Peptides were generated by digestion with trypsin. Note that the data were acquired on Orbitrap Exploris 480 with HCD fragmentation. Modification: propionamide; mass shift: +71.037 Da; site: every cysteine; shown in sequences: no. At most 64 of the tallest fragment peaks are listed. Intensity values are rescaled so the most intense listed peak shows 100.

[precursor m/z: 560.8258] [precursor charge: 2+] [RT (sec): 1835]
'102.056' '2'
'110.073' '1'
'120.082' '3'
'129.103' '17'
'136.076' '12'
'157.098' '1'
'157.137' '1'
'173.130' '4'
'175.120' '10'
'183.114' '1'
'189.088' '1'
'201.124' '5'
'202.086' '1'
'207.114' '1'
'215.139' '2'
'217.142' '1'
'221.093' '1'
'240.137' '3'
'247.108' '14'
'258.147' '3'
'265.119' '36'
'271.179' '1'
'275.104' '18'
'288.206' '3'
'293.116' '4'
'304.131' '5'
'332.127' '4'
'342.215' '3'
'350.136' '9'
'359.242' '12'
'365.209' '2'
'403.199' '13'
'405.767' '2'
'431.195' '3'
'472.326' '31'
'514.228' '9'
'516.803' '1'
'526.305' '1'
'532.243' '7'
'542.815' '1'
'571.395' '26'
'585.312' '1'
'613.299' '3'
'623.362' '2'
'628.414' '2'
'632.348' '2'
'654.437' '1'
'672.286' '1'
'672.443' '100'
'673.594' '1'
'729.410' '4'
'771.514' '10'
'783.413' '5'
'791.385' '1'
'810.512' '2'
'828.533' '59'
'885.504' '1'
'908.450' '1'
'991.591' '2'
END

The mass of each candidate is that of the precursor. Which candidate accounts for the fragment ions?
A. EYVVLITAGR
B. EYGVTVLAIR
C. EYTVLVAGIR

EYGVTVLAIR, choice B.

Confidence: 99%
Peak labels: y1 (175.120); y2 (288.206); y3 (359.242); y4 (472.326); y5 (571.395); y6 (672.443); y7 (771.514); y8 (828.533); y9 (991.591); b2 (293.116); b3 (350.136); y2-NH3 (271.179); y3-NH3 (342.215); y6-H2O (654.437); y8-H2O 2+ (405.767); b2-H2O (275.104); b3-H2O (332.127); b4-H2O (431.195); b5-H2O (532.243); a1 (102.056); a2 (265.119); internal GV-CO (129.103); internal GV (157.098); internal VT-CO (173.130); internal VT-H2O (183.114); internal VT (201.124); internal YG (221.093); internal GVT-H2O (240.137); internal GVT (258.147); Y immonium (136.076)